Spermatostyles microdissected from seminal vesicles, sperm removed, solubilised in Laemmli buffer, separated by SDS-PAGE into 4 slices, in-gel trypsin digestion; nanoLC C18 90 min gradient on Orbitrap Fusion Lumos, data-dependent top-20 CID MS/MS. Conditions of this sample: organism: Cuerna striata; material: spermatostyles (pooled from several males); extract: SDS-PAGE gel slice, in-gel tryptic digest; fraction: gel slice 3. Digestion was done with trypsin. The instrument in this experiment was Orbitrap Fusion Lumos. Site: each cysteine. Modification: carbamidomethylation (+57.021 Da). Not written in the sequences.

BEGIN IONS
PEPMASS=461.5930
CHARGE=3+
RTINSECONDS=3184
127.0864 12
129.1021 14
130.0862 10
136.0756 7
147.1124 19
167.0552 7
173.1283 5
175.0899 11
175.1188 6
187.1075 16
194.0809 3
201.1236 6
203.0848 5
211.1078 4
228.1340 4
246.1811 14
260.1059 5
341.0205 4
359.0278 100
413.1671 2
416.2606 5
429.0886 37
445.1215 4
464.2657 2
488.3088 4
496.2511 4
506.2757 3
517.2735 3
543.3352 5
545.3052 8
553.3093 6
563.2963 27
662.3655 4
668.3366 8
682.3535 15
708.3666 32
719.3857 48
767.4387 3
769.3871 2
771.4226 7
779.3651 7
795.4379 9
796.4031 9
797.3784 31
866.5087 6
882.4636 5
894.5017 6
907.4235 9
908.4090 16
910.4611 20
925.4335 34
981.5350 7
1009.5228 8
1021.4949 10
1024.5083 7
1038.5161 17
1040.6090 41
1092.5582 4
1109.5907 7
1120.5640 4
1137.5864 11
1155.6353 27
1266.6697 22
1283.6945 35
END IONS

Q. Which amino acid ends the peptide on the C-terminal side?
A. Lysine, K.

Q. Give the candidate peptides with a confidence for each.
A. VQDIRPADEIVK
How sure: 99%

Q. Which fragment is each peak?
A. 1040.6090 = y9, 1283.6945 = y11, 1155.6353 = y10, 1266.6697 = y11-NH3, 147.1124 = y1, 246.1811 = y2, 129.1021 = y1-H2O, 1137.5864 = b10, 130.0862 = y1-NH3, 1109.5907 = a10, 771.4226 = y7, 1024.5083 = b9, 211.1078 = b2-NH3, 228.1340 = b2, 488.3088 = y4, 1120.5640 = b10-NH3, 464.2657 = y8++, 413.1671 = internal-PADE
Probable co-eluting peptide: AMGVGMVTR (2+), giving 175.1188 = y1, 203.0848 = b2, 260.1059 = b3, 506.2757 = y4, 563.2963 = y5, 662.3655 = y6, 719.3857 = y7